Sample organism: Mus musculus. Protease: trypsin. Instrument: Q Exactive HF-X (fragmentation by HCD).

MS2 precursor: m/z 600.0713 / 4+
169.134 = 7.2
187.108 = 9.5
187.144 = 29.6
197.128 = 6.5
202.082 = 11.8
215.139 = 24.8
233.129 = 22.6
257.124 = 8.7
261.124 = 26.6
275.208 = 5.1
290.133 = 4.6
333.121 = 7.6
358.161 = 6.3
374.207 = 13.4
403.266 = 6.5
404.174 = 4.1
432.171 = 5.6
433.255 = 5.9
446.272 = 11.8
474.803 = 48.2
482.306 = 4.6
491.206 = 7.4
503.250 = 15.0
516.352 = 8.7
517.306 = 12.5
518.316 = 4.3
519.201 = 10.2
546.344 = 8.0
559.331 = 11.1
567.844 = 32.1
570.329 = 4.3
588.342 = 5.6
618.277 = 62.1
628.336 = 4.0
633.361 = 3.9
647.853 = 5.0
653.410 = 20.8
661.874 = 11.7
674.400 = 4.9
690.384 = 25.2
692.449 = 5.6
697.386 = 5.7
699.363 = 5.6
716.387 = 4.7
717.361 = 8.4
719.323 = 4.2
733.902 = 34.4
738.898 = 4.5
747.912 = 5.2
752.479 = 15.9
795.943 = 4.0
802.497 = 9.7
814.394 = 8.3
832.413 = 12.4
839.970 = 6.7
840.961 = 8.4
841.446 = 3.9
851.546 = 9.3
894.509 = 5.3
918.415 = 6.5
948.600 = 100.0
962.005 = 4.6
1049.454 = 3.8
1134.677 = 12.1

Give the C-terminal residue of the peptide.
The residue is lysine (K).

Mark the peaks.
internal-VS 187.108, a2 187.144, b2-H2O 197.128, internal-SGG 202.082, b2 215.139, internal-PY-CO 233.129, internal-PY 261.124, y2 275.208, internal-SGGM 333.121, internal-LED 358.161, internal-PYL 374.207, y3 403.266, internal-GGMW 432.171, internal-PVVH 433.255, y8++ 474.803, internal-PYLE 503.250, y4 516.352, internal-PVVHI 546.344, y9-NH3++ 559.331, y9++ 567.844, b5-H2O 570.329, b5 588.342, internal-PYLED 618.277, y10++ 633.361, y5 653.410, y11++ 661.874, internal-PVVHIQ 674.400, y12++ 690.384, y13++ 733.902, y6 752.479, b7-H2O 814.394, b7 832.413, y7 851.546, y8 948.600, y17++ 962.005, y9 1134.677

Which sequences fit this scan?
LTPYLEDVSGGMWPVVHIQKK (confidence 99%)

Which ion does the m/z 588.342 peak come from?
The m/z 588.342 peak is b5, meaning the first 5 residues (LTPYL), charge 1+.

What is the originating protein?
HECT domain E3 ubiquitin protein ligase 4 (Hectd4, E9Q2E4), residues 2524 to 2544.

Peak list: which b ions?
b2, b5 and b7.

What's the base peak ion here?
m/z: 948.600 | Ion: y8 | Description: the last 8 residues (PVVHIQKK), charge 1+